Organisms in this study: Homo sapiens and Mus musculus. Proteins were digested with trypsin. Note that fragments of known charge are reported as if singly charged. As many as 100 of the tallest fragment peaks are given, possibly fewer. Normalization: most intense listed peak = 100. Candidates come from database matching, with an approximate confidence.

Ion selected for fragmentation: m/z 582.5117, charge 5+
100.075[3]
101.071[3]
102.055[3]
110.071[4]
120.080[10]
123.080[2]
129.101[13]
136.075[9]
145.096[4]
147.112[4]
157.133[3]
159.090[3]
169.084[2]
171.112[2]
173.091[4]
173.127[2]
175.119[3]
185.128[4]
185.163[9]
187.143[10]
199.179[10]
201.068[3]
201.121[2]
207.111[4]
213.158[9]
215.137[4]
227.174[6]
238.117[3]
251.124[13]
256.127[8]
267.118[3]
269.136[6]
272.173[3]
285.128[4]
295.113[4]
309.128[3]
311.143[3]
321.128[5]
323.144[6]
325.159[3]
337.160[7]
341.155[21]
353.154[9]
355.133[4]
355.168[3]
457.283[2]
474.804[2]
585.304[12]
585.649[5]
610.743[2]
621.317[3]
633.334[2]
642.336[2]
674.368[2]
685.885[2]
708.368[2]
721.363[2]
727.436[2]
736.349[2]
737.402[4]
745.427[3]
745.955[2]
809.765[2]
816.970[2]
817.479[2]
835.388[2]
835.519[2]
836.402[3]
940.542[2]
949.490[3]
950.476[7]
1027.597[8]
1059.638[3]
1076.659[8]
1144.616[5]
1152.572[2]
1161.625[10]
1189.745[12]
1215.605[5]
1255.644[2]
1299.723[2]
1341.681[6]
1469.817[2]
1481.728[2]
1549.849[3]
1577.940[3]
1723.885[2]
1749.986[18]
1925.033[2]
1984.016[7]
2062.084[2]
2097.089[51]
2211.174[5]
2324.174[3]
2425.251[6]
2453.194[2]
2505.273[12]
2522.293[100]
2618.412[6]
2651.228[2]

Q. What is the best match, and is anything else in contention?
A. ATTLPTDFHYETDNLIQLHLKPGKR
Confidence: 99%

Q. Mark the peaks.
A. 101.07 (imm. Q) | 102.06 (imm. E) | 110.07 (imm. H) | 120.08 (imm. F) | 136.08 (imm. Y) | 145.10 (a2) | 173.09 (b2) | 175.12 (y1) | 256.13 (b3-H2O) | 457.28 (y4) | 474.80 (y8 2+) | 816.97 (y14 2+) | 817.48 (y14 2+ isotope) | 835.52 (y7) | 1059.64 (y9-NH3) | 1076.66 (y9) | 1189.75 (y10) | 1925.03 (y16) | 2062.08 (y17) | 2324.17 (b20) | 2425.25 (y20) | 2505.27 (y21-NH3) | 2522.29 (y21)

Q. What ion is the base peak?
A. You are looking at y21 at m/z 2522.293, which corresponds to the last 21 residues (PTDFHYETDNLIQLHLKPGKR), charge 1+.

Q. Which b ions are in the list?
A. b2 and b20.

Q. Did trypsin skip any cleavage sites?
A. The peptide has 1, after K24.